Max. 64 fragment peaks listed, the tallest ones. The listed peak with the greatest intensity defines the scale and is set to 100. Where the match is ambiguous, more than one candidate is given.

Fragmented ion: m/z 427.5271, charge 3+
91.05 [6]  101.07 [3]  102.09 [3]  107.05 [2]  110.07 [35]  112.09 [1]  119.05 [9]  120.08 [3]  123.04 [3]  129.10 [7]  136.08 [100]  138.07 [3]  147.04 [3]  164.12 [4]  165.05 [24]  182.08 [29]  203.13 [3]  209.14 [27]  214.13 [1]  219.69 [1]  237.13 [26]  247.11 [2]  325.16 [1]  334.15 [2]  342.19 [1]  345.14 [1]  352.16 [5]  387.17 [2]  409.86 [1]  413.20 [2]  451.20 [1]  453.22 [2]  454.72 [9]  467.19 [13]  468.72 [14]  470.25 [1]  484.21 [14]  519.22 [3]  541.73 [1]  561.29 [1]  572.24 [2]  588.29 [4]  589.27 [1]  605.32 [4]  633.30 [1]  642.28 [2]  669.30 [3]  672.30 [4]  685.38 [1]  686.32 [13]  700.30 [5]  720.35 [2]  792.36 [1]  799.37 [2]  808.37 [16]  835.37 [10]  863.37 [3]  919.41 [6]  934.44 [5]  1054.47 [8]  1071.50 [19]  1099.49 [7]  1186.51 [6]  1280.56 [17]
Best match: HVDDQGRQYY
Assignment confidence: 99%
Elemental formula: C55H77N17O19
Monoisotopic mass: 1279.5582 Da
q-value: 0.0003
Residues whose order the peaks leave open: H1-V2, G6-R7
Interpreted peaks:
y1	182.08
y2	345.14
y5	686.32
b2	237.13
b3	352.16
b4	467.19
b7	808.37
b8 2+	468.72
b9	1099.49
y5-NH3	669.30
b3-H2O	334.15
b8-NH3	919.41
b9-NH3 2+	541.73
a2	209.14
a9	1071.50
parent	1280.56
internal-GR	214.13
internal-QGR	342.19
internal-QGRQ	470.25
imm(Q)	101.07
imm(H)	110.07
imm(R-NH3)	112.09
imm(Y)	136.08

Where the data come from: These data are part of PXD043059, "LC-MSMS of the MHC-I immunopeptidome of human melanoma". The biological material was derived from Homo sapiens. Experimental condition: extract: MHC class I immunoprecipitated peptides. No protease digestion was performed before the peptides were measured. Analysis was carried out on orbitrap.